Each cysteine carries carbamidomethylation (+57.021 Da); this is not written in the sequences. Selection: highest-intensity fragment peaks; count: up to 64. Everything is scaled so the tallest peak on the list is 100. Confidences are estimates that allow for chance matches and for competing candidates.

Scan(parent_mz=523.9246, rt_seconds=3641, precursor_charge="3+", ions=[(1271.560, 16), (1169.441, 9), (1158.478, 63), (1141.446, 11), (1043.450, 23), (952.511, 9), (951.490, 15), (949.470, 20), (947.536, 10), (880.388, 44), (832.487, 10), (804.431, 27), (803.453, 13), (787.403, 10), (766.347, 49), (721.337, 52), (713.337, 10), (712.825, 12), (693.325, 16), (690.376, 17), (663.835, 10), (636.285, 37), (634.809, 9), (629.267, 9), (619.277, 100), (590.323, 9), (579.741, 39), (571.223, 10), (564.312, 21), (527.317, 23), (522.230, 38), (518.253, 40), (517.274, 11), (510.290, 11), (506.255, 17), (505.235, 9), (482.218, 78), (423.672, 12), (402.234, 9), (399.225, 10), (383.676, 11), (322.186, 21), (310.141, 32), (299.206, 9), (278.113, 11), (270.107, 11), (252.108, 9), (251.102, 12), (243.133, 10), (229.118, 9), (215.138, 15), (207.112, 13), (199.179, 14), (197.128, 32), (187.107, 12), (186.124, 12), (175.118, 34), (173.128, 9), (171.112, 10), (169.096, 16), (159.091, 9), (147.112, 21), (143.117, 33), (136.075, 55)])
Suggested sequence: KGLIDYNFHCFR
Probability: 0.99
Competing matches: -
PTMs: only the fixed ones | Precursor mass error: -2.4 ppm | Matched intensity: 72% | Bonds covered: 11 of 11 | Order taken from the database: none
Fragment annotation: Y immonium at 136.075, internal GL-CO at 143.117, b2-NH3 at 169.096, internal GL at 171.112, y1 at 175.118, b2 at 186.124, internal ID at 229.118, internal YN at 278.113, b3 at 299.206, y4 2+ at 310.141, y2 at 322.186, y5 2+ at 383.676, internal GLID at 399.225, y3 at 482.218, b5-NH3 at 510.290, parent-NH3 3+ at 518.253, y7 2+ at 522.230, b5 at 527.317, y8-NH3 2+ at 571.223, y8 2+ at 579.741, y4 at 619.277, y9 2+ at 636.285, b6 at 690.376, y11-NH3 2+ at 712.825, y11 2+ at 721.337, y5 at 766.347, b7-NH3 at 787.403, b7 at 804.431, y6 at 880.388, b8 at 951.490, y7 at 1043.450, y8-NH3 at 1141.446, y8 at 1158.478, y9 at 1271.560

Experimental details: The sample is from Homo sapiens. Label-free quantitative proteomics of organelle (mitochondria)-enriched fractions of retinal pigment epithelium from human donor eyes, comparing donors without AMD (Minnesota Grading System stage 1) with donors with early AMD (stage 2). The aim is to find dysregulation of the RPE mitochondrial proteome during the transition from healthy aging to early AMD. Recorded for this sample: material: retinal pigment epithelium, organelle-enriched fraction; clinical group: early AMD (Minnesota Grading System stage 2). For digestion, trypsin was used. Mass spectrometer used: Orbitrap Fusion Lumos.